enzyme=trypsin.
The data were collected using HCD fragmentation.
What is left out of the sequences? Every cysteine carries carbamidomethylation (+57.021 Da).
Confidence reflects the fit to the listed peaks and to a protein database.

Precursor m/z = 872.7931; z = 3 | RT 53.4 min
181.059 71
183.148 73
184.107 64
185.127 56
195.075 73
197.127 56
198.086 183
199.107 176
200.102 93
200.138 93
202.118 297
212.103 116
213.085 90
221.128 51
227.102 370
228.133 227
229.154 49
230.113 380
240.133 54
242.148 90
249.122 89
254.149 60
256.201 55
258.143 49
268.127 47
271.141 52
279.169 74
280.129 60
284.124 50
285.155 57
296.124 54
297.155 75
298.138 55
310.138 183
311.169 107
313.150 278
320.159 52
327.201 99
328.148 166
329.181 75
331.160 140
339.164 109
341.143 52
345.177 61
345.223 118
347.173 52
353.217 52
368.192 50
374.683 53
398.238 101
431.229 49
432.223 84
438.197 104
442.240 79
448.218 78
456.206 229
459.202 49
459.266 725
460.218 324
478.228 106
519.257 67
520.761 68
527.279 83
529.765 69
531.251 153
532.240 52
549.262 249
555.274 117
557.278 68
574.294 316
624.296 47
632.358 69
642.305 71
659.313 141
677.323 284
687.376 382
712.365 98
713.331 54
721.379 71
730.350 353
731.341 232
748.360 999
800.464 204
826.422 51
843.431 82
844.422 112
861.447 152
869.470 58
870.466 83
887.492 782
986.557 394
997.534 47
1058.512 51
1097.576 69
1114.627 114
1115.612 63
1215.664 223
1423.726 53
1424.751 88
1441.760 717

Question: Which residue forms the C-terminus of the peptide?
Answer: R, arginine.

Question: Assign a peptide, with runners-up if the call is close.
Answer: GTATFAQALQSVPETQVSILDNGLR (confidence 0.99)

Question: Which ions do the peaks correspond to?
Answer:
345.223  y3
459.266  y4
574.294  y5
687.376  y6
800.464  y7
887.492  y8
986.557  y9
1114.627  y10
1215.664  y11
1441.760  y13
721.379  y13(2+)
230.113  b3
331.160  b4
478.228  b5
549.262  b6
677.323  b7
748.360  b8
861.447  b9
442.240  y4-NH3
870.466  y8-NH3
212.103  b3-H2O
313.150  b4-H2O
460.218  b5-H2O
531.251  b6-H2O
659.313  b7-H2O
730.350  b8-H2O
731.341  b8-NH3
843.431  b9-H2O
844.422  b9-NH3
202.118  a3
185.127  internal AL
197.127  internal VP
199.107  internal PE-CO
200.102  internal AQ
200.138  internal QV-CO
221.128  internal TF-CO
227.102  internal PE
228.133  internal QV
242.148  internal LQ
249.122  internal TF
271.141  internal AQA
285.155  internal NGL
310.138  internal PET-H2O
311.169  internal LQS-H2O
320.159  internal ATF
328.148  internal PET
329.181  internal LQS
347.173  internal FAQ
448.218  internal TFAQ
456.206  internal PETQ
555.274  internal PETQV
642.305  internal PETQVS

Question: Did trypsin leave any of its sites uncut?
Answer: Count: 0.

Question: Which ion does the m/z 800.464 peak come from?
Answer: m/z 800.464 is labelled y7, which refers to the last 7 residues (ILDNGLR), charge 1+.